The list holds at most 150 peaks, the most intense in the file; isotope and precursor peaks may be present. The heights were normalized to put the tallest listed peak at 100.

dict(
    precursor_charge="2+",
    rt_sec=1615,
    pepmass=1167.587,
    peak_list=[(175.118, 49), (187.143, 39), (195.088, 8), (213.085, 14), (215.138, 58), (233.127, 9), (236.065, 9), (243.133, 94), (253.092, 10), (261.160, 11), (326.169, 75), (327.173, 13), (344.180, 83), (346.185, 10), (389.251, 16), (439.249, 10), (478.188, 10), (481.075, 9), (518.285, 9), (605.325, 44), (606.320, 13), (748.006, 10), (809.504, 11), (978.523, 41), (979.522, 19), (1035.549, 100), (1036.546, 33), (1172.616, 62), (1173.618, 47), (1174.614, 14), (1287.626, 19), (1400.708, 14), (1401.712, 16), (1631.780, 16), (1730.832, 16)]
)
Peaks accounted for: y1 +R at 175.118 | y3 +TL at 389.251 | y4 +E at 518.285 | y5 +S at 605.325 | y8 +PYI at 978.523 | y9 +G at 1035.549 | y10 +H at 1172.616 | y11 +D at 1287.626 | y12 +L at 1400.708 | y15 +TND at 1730.832 | b2 +IE at 243.133 | b3 +T at 344.180 | b3-H2O at 326.169 | b4-H2O at 439.249 | a2 at 215.138 | internal HG at 195.088 | internal DH at 253.092 | internal LF at 261.160 | internal FTND at 478.188 | b3-H2O M+1 at 327.173 | y8 M+1 at 979.522 | y9 M+1 at 1036.546 | y10 M+1 at 1173.618 | y10 M+2 at 1174.614 | y12 M+1 at 1401.712
Candidates: {"IETLFTNDLDHGPYISETLR": "99%"}
Modified residues: none; Chemical formula: C104H160N26O35; Calculated mass: 2333.1539 Da; Measured neutral mass: 2333.159 Da

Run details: Peptides were produced with trypsin as the protease. For these spectra the fragmentation method was HCD.